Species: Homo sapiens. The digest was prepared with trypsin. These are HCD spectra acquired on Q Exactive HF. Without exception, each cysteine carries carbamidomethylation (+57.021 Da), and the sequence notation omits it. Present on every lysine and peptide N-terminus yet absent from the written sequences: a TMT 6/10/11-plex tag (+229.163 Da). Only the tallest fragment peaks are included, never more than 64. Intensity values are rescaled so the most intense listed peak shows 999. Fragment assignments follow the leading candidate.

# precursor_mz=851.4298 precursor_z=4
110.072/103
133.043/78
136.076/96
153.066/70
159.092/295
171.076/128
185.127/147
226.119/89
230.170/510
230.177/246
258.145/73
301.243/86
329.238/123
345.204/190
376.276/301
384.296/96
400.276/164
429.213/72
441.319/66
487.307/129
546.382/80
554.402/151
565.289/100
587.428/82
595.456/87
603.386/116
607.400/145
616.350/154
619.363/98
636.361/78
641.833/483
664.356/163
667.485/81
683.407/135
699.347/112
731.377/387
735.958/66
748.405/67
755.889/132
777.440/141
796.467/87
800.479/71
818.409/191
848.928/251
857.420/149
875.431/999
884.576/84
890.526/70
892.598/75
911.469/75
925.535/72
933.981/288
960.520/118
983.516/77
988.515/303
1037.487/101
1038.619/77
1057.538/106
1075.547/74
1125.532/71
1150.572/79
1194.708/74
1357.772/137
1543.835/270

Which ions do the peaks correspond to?
  376.276 y1
  619.363 y3
  748.405 y4
  911.469 y5
  641.833 y9^2+
  699.347 y10^2+
  755.889 y11^2+
  848.928 y12^2+
  933.981 y14^2+
  983.516 y15^2+
  329.238 b1
  400.276 b2
  487.307 b3
  616.350 b4
  731.377 b5
  818.409 b6
  875.431 b7
  988.515 b8
  1075.547 b9
  857.420 b7-H2O
  1057.538 b9-H2O
  301.243 a1
  960.520 a8
  258.145 int SGL
  133.043 immonium C(cam)
  136.076 immonium Y
  159.092 immonium W
  230.170 cleaved tag

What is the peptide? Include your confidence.
VASEDSGLSTCTVGLWIDAGSRYENEK
Probability: 99%
Alternatives: n/a

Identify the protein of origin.
Mitochondrial-processing peptidase subunit beta (PMPCB, O75439), residues 69 to 95.

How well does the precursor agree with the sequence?
The error is +2.5 ppm, given a calculated m/z of 851.4277.

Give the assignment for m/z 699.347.
The peak at m/z 699.347 is y10^2+: the last 10 residues (DAGSRYENEK), charge 2+.

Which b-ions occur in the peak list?
b1, b2, b3, b4, b5, b6, b7, b8 and b9.